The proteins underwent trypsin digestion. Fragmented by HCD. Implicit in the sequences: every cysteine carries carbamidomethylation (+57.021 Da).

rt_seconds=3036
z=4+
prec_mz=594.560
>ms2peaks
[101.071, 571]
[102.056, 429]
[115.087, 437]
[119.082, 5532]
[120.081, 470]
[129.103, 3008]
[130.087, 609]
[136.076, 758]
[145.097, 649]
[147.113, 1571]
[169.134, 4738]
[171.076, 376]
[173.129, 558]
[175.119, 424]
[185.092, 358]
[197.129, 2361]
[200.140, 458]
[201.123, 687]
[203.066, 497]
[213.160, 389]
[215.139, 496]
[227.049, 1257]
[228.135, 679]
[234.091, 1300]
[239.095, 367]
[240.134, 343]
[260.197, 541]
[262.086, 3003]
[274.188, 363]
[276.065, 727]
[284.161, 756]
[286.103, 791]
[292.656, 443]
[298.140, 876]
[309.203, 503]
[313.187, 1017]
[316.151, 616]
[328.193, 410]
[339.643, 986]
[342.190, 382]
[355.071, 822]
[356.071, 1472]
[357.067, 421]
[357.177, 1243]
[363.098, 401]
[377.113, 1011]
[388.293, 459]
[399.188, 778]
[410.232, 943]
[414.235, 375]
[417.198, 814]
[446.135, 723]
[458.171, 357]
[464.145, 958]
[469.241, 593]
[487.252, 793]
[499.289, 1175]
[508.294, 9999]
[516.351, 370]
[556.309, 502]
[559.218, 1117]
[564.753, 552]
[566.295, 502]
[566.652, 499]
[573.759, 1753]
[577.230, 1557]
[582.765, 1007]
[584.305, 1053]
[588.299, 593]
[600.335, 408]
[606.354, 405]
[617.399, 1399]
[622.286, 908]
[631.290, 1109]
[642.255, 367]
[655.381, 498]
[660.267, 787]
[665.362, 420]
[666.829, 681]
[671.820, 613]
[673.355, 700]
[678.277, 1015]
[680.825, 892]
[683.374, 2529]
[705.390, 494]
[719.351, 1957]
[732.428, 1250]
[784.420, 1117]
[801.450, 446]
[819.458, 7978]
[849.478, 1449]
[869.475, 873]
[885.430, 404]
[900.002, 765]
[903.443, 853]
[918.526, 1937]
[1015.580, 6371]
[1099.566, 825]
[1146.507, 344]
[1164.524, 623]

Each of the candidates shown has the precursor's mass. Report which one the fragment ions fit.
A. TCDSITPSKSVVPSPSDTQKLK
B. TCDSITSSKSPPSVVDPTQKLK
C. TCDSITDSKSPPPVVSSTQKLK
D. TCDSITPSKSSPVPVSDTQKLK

Answer: D

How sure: 0.99
Fragment matches: 508.294 is y9++, 819.458 is y7, 1015.580 is y9, 169.134 is internal PV-CO, 129.103 is y1-H2O, 262.086 is b2, 197.129 is internal PV, 918.526 is y8, 573.759 is b11-H2O++, 147.113 is y1, 577.230 is b5, 849.478 is y16++, 617.399 is y5, 234.091 is a2, 732.428 is y6, 499.289 is y9-H2O++, 559.218 is b5-H2O, 631.290 is b12++, 584.305 is internal PSKSSP, 313.187 is internal PSK, 678.277 is b6, 377.113 is b3, 582.765 is b11++, 464.145 is b4, 410.232 is y7++, 622.286 is b12-H2O++, 680.825 is b13++, 298.140 is internal DSI-H2O, 417.198 is internal DSIT, 487.252 is internal PSKSS, 660.267 is b6-H2O, 399.188 is internal PVSD, 900.002 is y17++, 284.161 is internal SPV, 276.065 is internal CD, 446.135 is b4-H2O, 201.123 is internal SI, 1164.524 is b11, 316.151 is internal DSI, 671.820 is b13-H2O++, 130.087 is y1-NH3, 101.071 is immonium Q, 173.129 is internal SI-CO, 260.197 is y2, 309.203 is y5++, 566.652 is y16+++, 203.066 is internal DS, 215.139 is internal IT, 705.390 is y20+++, 388.293 is y3, 801.450 is y7-H2O, 600.335 is y17+++, 606.354 is y11++, 363.098 is internal CDS, 414.235 is internal TPSK, 516.351 is y4, 185.092 is internal PS, 1146.507 is b11-H2O